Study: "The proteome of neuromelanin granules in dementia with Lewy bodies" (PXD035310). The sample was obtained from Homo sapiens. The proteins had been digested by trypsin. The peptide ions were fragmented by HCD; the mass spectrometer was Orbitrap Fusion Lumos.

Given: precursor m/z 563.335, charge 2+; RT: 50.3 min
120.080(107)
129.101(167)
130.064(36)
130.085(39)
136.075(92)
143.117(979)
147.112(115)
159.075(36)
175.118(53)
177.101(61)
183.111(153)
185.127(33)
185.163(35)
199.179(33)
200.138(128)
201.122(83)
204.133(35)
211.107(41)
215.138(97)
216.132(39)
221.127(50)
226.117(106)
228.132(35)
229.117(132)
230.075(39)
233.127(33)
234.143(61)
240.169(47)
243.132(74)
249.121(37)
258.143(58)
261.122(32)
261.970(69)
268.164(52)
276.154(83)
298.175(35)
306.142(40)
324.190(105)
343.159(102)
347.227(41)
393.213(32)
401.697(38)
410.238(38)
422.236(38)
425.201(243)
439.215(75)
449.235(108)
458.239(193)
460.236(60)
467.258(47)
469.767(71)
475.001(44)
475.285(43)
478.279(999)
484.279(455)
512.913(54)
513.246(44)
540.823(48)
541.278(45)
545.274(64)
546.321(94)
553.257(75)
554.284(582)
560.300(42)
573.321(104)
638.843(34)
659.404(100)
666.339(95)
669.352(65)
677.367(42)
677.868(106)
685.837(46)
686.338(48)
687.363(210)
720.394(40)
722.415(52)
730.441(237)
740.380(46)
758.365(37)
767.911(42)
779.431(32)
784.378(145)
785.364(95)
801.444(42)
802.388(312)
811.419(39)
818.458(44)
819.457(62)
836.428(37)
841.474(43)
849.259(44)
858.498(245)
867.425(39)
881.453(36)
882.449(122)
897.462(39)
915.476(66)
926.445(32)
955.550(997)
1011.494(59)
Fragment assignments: 147.11 = y1 +K, 234.14 = y2 +S, 347.23 = y3 +L, 475.29 = y4 +Q, 546.32 = y5 +A, 659.40 = y6 +I, 730.44 = y7 +A, 858.50 = y8 +Q, 955.55 = y9 +P, 478.28 = y9^2+, 268.16 = b2 +[Carbamidomethyl]-IP, 467.26 = b4 +QA, 779.43 = b7 +IAQ, 129.10 = y1-H2O, 130.09 = y1-NH3, 216.13 = y2-H2O, 841.47 = y8-NH3, 469.77 = y9-NH3^2+, 143.12 = a1, 240.17 = a2, 410.24 = int PQAI
Best match: [Carbamidomethyl]-IPQAIAQLSK (probable, 85%)
Mods: carbamidomethylation on the N-terminus; Calculated monoisotopic mass: 1124.6554 Da; Bond coverage: 9 of 9; Protein: NADH dehydrogenase [ubiquinone] 1 alpha subcomplex subunit 9, mitochondrial (NDUFA9, Q16795); Location: 148-157; Protein's organism: Homo sapiens; Residues the ladder does not order: none